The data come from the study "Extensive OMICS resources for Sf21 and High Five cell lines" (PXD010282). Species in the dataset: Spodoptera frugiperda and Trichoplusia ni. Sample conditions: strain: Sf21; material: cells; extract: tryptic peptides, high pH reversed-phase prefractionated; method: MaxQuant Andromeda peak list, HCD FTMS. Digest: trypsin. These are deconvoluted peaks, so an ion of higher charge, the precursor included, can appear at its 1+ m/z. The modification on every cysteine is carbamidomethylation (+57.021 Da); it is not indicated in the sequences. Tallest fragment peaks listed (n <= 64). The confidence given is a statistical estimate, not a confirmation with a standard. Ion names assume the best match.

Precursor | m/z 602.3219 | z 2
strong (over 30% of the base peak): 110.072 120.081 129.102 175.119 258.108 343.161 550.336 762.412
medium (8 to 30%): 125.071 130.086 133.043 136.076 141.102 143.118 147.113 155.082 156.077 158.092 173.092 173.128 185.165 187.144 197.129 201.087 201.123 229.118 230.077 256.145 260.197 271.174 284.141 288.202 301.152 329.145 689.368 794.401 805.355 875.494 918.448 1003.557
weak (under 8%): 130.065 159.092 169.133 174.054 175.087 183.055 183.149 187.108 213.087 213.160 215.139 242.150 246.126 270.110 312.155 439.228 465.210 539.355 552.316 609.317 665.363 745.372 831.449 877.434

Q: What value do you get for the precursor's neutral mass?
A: Using (m/z − 1.00728) × 2, the mass is 1202.629 Da.

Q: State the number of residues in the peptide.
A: 11 residues long.

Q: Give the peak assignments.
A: y1 +R at 175.119; y2 +L at 288.202; y4 +VY at 550.336; y5 +D at 665.363; y6 +P at 762.412; y7 +L at 875.494; y9 +GA at 1003.557; b2 +AE at 201.087; b3 +G at 258.108; b4 +A at 329.145; y1-NH3 at 158.092; y2-NH3 at 271.174; a2 at 173.092; a4 at 301.152; int PD at 213.087; int GAL at 242.150; int PDV at 312.155; imm Y at 136.076

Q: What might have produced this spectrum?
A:
1) AEGALPDVYLR [almost certain]

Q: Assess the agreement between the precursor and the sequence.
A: Calc. m/z 602.3220, error -0.2 ppm.